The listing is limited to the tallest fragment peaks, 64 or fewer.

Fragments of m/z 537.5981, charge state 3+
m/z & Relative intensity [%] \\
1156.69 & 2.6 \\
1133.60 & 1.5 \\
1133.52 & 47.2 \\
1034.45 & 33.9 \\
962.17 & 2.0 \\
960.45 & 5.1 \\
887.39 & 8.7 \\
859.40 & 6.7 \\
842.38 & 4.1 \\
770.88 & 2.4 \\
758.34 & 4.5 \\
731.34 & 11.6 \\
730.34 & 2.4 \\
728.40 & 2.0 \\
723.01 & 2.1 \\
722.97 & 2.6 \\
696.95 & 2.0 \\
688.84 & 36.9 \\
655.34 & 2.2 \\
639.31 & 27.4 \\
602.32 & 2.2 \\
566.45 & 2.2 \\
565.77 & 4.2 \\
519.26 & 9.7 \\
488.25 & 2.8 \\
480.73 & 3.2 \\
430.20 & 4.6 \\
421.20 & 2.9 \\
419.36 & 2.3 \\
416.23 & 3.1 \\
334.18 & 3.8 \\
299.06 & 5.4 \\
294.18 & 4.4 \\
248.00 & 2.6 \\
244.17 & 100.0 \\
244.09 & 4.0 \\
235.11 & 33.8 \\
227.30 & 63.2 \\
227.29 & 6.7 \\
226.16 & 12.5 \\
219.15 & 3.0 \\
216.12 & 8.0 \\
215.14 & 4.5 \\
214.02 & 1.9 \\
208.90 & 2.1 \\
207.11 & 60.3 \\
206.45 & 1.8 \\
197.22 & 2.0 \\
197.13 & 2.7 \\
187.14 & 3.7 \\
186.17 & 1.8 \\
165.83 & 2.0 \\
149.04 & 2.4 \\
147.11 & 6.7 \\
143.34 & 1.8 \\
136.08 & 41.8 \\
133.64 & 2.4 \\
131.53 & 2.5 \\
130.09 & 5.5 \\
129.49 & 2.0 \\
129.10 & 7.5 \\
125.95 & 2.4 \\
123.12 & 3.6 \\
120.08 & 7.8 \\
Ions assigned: {"147.11": "y1", "244.17": "y2", "602.32": "y6", "565.77": "y10 2+", "639.31": "y11 2+", "688.84": "y12 2+", "235.11": "b2", "334.18": "b3", "129.10": "y1-H2O", "130.09": "y1-NH3", "226.16": "y2-H2O", "207.11": "a2", "244.09": "int. DQ", "120.08": "Imm-F", "136.08": "Imm-Y"}
Assignment: AYVFERDQSVGDPK
Confidence in the match: 90%
Modifications: none
Formula: C71H107N19O24
Precursor error: -0.7 ppm
Cleavages seen: 6 of 13
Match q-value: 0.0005
Source protein: Lysosome membrane protein 2 (SCARB2, Q14108)
Location: 116-129
Order not fixed by the main ion series: A1-Y2, E5-Q8, S9-D12

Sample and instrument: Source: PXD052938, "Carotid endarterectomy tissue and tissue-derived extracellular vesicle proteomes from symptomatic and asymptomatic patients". Sample organism: Homo sapiens. Protein digestion was performed with trypsin. MS2 spectra: HCD, acquired on Orbitrap Exploris 480.